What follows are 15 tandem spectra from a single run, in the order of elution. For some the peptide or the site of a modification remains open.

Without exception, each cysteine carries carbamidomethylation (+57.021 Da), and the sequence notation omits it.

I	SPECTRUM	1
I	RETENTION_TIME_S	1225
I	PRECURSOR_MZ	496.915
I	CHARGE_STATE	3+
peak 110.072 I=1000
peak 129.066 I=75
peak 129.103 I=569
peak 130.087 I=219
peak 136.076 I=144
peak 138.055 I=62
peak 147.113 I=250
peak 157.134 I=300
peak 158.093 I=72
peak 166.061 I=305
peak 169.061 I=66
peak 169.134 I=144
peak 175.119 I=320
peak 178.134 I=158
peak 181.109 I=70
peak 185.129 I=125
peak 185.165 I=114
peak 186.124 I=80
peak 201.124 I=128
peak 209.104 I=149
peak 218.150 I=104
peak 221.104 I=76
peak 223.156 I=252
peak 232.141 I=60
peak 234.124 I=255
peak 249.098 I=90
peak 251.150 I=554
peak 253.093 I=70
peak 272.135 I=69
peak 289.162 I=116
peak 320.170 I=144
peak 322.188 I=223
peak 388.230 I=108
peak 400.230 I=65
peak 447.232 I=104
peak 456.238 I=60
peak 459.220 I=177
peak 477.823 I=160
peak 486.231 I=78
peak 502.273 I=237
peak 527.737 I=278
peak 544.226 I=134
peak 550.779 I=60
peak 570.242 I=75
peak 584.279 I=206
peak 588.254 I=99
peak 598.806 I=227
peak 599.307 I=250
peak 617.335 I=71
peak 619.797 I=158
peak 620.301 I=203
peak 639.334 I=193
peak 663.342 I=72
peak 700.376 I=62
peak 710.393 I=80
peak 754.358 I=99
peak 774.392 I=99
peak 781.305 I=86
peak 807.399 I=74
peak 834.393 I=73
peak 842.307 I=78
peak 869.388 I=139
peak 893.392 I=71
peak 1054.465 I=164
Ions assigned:
175.119: y1 +R
289.162: y2 +N
388.230: y3 +V
502.273: y4 +N
639.334: y5 +H
320.170: y5²⁺
754.358: y6 +D
869.388: y7 +D
1054.465: y9 +GQ
527.737: y9²⁺
584.279: y10²⁺ +L
619.797: y11²⁺ +A
459.220: y12³⁺ +H
251.150: b2 +LH
322.188: b3 +A
158.093: y1-NH3
272.135: y2-NH3
223.156: a2
157.134: internal AL-CO
181.109: internal HA-CO
185.129: internal AL
209.104: internal HA
253.093: internal DH
110.072: immonium H
620.301: y11²⁺ 13C
Likeliest peptide: LHALGQDDHNVNR
Confidence: confident, 99%
Modified residues: none
Intensity explained: 52%
Bond coverage: 11 of 12
Species: Sparus aurata
Neutral mass: 1487.723 Da

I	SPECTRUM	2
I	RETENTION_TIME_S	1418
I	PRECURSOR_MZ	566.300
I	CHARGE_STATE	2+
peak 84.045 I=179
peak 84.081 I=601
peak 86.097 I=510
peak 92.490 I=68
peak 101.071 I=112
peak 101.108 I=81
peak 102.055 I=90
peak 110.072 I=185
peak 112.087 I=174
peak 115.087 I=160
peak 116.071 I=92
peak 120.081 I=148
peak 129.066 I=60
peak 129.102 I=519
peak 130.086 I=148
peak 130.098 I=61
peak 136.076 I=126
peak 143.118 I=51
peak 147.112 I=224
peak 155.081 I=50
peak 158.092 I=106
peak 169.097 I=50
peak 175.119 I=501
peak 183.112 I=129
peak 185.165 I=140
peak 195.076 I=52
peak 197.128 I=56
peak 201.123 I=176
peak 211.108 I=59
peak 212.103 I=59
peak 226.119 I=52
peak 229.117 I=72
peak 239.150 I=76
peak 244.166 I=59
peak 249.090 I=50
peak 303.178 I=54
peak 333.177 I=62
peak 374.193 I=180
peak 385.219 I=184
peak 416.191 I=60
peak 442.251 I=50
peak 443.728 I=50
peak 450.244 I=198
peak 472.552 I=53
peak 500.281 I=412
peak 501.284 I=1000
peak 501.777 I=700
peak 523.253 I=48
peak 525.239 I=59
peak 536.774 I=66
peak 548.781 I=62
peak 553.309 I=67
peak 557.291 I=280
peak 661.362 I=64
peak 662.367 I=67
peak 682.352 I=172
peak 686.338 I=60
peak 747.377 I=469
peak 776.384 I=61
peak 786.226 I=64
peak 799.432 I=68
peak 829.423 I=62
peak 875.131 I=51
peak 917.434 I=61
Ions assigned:
175.119: y1 +R
303.178: y2 +Q
450.244: y3 +F
747.377: y6 +PAE
374.193: y6²⁺
501.777: y8²⁺ +VR
229.117: b2 +EV
385.219: b3 +R
553.309: b5 +PA
682.352: b6 +E
829.423: b7 +F
158.092: y1-NH3
443.728: y7-NH3²⁺
211.108: b2-H2O
102.055: a1
201.123: a2
557.291: p-H2O²⁺
84.045: immonium E-H2O
101.071: immonium Q
112.087: immonium R-NH3
120.081: immonium F
Likeliest peptide: EVRPAEFQR
Confidence: confident, 99%
Modified residues: none
Intensity explained: 40%
Bond coverage: 7 of 8
Species: Sparus aurata
Neutral mass: 1130.585 Da

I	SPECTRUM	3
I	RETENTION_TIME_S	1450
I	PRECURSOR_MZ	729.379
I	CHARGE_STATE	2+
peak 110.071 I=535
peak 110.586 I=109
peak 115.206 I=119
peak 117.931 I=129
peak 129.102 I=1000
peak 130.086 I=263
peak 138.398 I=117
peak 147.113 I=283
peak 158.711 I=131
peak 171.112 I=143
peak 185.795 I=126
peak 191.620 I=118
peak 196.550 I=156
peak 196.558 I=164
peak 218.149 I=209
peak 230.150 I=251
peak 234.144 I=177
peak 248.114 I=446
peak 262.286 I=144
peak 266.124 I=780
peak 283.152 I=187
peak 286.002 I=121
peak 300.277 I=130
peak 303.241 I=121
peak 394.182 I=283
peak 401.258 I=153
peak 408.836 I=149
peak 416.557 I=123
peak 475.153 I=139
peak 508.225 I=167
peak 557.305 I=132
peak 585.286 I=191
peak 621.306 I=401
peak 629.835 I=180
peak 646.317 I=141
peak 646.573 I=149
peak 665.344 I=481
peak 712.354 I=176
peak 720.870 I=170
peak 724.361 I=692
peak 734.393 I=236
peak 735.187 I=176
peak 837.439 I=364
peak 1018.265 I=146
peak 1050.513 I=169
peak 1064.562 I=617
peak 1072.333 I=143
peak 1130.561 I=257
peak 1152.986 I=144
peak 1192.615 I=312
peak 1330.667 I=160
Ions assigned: no assignments
Likeliest peptide: unidentified
Neutral mass: 1456.743 Da

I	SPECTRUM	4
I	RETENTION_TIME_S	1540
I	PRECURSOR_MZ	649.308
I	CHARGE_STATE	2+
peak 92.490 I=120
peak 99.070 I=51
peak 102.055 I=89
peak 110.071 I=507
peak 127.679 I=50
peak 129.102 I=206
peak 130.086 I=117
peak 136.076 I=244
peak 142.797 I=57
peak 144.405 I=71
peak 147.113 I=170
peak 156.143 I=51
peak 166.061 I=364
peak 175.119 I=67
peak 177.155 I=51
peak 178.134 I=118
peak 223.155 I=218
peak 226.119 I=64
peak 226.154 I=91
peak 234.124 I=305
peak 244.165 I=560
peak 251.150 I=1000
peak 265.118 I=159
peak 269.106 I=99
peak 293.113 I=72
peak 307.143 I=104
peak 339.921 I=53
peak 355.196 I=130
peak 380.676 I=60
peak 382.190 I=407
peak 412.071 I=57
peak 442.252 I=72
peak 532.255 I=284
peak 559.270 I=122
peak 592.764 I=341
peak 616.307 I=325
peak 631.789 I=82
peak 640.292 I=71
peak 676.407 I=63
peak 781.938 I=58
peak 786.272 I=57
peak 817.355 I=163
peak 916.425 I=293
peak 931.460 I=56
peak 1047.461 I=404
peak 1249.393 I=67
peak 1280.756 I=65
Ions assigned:
147.113: y1 +K
244.165: y2 +P
559.270: y5 +GEE
817.355: y7 +EE
916.425: y8 +V
1047.461: y9 +M
592.764: y10²⁺ +H
251.150: b2 +LH
382.190: b3 +M
129.102: y1-H2O
130.086: y1-NH3
226.154: y2-H2O
355.196: y3-H2O
223.155: a2
269.106: internal HM
102.055: immonium E
110.071: immonium H
Likeliest peptide: LHMVEEGEEPK
Confidence: confident, 99%
Modified residues: none
Intensity explained: 60%
Bond coverage: 7 of 10
Species: Sparus aurata
Neutral mass: 1296.601 Da

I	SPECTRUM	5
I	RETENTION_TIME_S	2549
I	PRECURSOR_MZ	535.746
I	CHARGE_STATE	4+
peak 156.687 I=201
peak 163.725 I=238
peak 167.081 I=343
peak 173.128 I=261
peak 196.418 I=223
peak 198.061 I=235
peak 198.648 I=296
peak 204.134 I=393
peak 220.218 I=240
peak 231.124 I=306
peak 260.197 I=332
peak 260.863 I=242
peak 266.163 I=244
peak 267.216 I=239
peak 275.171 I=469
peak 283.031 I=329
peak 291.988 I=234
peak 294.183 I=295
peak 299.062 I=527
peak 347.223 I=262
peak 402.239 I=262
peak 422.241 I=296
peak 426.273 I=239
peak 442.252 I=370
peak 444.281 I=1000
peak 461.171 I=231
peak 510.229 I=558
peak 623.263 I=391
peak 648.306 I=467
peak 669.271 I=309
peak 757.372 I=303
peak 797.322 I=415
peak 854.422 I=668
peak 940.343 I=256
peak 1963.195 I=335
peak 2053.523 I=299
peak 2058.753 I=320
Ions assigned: no assignments
Likeliest peptide: unassigned
Neutral mass: 2138.955 Da

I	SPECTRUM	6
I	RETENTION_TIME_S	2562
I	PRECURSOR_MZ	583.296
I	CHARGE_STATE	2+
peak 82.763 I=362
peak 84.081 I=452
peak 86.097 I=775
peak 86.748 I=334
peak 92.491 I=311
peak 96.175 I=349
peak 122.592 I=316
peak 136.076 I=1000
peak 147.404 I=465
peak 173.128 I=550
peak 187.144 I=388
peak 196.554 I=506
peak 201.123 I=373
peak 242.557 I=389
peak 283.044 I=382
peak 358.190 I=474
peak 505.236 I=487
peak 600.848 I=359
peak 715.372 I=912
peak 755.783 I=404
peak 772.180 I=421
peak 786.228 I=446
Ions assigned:
505.236: y5
715.372: y7 +PI
358.190: y7²⁺
201.123: b2 +VT
173.128: a2
86.097: immonium L/I
136.076: immonium Y
Likeliest peptide: VTYSPIGTDGR
Confidence: fairly confident, 90%
Modified residues: none
Intensity explained: 44%
Bond coverage: 3 of 10
Species: Sparus aurata
Neutral mass: 1164.577 Da

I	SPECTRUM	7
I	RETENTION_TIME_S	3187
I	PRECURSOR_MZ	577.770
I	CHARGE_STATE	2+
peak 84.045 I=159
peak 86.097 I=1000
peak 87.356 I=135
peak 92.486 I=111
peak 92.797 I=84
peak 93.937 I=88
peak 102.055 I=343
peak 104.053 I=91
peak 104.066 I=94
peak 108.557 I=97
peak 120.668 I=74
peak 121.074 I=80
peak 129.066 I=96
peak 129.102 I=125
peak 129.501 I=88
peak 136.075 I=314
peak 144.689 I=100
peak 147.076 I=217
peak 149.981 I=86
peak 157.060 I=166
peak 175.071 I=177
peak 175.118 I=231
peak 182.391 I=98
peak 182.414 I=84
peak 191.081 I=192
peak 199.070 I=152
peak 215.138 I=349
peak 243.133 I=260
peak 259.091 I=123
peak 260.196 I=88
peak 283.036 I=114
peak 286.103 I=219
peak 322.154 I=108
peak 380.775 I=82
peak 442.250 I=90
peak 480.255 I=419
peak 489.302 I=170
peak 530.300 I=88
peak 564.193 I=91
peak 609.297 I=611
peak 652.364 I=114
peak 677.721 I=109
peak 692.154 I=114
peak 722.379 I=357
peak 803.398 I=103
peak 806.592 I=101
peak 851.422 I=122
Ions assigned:
175.118: y1 +R
480.255: y4 +SAF
609.297: y5 +E
722.379: y6 +I
851.422: y7 +E
175.071: b2 +SS
157.060: b2-H2O
286.103: b3-H2O
147.076: a2
215.138: internal EI-CO
243.133: internal EI
259.091: internal EE
84.045: immonium E-H2O
86.097: immonium L/I
102.055: immonium E
Likeliest peptide: SSEEIESAFR
Confidence: confident, 99%
Modified residues: none
Intensity explained: 57%
Bond coverage: 6 of 9
Species: Sparus aurata
Neutral mass: 1153.525 Da

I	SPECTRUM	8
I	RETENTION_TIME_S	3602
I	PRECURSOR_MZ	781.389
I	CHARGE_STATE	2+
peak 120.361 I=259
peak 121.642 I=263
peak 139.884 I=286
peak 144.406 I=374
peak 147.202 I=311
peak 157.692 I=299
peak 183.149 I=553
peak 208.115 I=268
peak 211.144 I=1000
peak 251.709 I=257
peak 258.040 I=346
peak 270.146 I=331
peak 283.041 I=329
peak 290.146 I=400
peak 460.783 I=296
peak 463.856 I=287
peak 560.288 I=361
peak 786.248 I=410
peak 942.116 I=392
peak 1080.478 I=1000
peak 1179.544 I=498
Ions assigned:
290.146: y2 +DR
1080.478: y10
1179.544: y11 +V
270.146: b3 +TAP
Likeliest peptide: TAPLVGSTELSTDDR
Confidence: fairly confident, 90%
Modified residues: none
Intensity explained: 26%
Bond coverage: 4 of 14
Species: Sparus aurata
Neutral mass: 1560.763 Da

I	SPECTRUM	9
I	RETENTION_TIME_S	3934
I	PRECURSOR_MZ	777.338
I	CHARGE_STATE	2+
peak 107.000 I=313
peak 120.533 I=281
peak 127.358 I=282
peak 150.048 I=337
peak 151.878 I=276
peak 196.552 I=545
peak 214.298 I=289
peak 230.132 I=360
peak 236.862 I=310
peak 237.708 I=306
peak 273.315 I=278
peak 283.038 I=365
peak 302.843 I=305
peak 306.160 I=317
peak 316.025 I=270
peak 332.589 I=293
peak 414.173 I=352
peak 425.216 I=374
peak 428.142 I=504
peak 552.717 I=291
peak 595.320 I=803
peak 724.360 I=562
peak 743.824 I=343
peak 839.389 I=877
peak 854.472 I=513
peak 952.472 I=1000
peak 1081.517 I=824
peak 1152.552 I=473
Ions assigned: no assignments
Likeliest peptide: no confident match
Neutral mass: 1552.661 Da

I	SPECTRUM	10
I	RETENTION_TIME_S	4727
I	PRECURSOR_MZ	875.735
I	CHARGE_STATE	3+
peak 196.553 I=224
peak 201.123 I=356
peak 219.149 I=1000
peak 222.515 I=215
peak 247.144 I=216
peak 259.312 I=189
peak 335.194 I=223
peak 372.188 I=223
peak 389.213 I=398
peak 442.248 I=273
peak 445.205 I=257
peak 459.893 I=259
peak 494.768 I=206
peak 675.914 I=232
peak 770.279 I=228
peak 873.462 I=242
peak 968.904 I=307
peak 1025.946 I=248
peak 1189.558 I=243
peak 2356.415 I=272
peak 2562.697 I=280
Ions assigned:
389.213: y3 +QNK
1189.558: y9
247.144: b2 +FV
372.188: y3-NH3
445.205: b4-NH3
219.149: a2
Likeliest peptide: FVNTSFSASFSCTHNSYWIQNK
Confidence: tentative, 60%
Other possibilities: something unlisted - tentative, 40%
Neutral mass: 2624.183 Da

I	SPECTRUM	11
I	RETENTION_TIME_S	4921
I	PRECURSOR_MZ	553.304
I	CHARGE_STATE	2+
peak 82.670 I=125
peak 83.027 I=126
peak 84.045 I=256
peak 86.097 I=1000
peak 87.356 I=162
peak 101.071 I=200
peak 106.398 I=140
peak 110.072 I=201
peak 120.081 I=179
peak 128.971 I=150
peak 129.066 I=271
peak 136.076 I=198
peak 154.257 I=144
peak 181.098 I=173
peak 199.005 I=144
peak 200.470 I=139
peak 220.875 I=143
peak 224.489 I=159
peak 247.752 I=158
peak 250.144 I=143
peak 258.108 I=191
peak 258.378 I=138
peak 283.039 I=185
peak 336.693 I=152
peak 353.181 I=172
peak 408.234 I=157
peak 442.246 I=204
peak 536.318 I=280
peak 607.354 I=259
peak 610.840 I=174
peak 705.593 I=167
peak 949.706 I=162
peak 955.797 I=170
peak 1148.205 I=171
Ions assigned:
536.318: y4
607.354: y5 +A
258.108: b2 +EQ
353.181: b3-H2O
84.045: immonium E-H2O
86.097: immonium L/I
101.071: immonium Q
120.081: immonium F
Likeliest peptide: EQLQALFTR
Confidence: fairly confident, 90%
Modified residues: none
Intensity explained: 37%
Bond coverage: 3 of 8
Species: Sparus aurata
Neutral mass: 1104.593 Da

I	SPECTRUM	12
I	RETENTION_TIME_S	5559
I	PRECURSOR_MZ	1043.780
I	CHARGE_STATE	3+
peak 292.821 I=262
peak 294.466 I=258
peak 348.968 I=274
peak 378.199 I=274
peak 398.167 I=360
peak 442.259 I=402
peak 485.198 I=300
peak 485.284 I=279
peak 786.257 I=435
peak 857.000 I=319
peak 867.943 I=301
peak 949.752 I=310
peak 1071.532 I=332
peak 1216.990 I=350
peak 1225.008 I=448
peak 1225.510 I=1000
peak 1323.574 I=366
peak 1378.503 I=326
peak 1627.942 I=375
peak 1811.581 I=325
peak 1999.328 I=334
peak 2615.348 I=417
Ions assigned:
1225.008: y19²⁺
398.167: b4
485.198: b5 +S
1225.510: y19²⁺ 13C
Likeliest peptide: NPDASPVPWCYTTDTEMERENCEISK
Confidence: tentative, 60%
Other possibilities: something unlisted - tentative, 40%
Neutral mass: 3128.318 Da

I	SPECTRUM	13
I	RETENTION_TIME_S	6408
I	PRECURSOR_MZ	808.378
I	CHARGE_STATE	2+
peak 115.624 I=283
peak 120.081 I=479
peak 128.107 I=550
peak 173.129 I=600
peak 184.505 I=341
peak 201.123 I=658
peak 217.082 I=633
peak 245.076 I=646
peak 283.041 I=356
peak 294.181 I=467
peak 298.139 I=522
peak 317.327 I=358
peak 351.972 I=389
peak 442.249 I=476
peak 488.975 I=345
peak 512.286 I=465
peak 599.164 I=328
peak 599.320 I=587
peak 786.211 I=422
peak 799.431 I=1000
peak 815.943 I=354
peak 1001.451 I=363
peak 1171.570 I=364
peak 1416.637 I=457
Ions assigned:
294.181: y2 +FK
512.286: y4 +AF
599.320: y5 +S
799.431: y7 +SL
1171.570: y10 +ENE
201.123: b2 +VT
298.139: b3-H2O
173.129: a2
217.082: internal TD
245.076: internal DE
120.081: immonium F
Likeliest peptide: VTDEENESLSAFFK
Confidence: fairly confident, 90%
Modified residues: none
Intensity explained: 56%
Bond coverage: 6 of 13
Species: Sparus aurata
Neutral mass: 1614.741 Da

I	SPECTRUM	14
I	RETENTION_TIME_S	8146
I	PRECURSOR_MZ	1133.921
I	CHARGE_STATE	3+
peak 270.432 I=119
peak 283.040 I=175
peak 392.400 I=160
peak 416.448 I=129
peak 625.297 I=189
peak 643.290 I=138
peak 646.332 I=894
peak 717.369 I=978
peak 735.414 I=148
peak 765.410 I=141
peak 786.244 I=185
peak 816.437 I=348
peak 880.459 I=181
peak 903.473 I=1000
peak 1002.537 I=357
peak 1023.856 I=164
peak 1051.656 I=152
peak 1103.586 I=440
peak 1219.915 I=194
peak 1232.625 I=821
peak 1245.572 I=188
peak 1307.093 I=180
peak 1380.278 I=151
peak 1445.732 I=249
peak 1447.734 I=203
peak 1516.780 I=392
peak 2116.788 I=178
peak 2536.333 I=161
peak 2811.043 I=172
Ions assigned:
646.332: y5
717.369: y6 +A
816.437: y7 +V
903.473: y8 +S
1002.537: y9 +V
1103.586: y10 +T
1232.625: y11 +E
1445.732: y13 +NV
1516.780: y14 +A
625.297: internal PPFPAD
Likeliest peptide: LKPPFPADVGVFGCPTTVANVETVSVAPTICR
Confidence: fairly confident, 90%
Modified residues: only the fixed ones
Intensity explained: 65%
Bond coverage: 9 of 31
Species: Sparus aurata
Neutral mass: 3398.741 Da

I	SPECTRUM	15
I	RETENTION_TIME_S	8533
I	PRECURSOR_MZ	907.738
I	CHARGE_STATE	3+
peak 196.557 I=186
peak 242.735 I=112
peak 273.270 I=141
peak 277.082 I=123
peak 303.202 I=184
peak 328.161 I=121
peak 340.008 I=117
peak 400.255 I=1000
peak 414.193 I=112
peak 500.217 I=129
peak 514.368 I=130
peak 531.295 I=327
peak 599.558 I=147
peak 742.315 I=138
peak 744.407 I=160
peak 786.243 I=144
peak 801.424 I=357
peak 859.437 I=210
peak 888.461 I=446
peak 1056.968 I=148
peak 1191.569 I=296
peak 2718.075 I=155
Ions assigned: no assignments
Likeliest peptide: unknown
Neutral mass: 2720.192 Da

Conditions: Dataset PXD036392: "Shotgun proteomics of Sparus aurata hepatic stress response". Sample origin: Sparus aurata. Enzyme used for proteolysis: trypsin. Analysis was carried out on Q Exactive.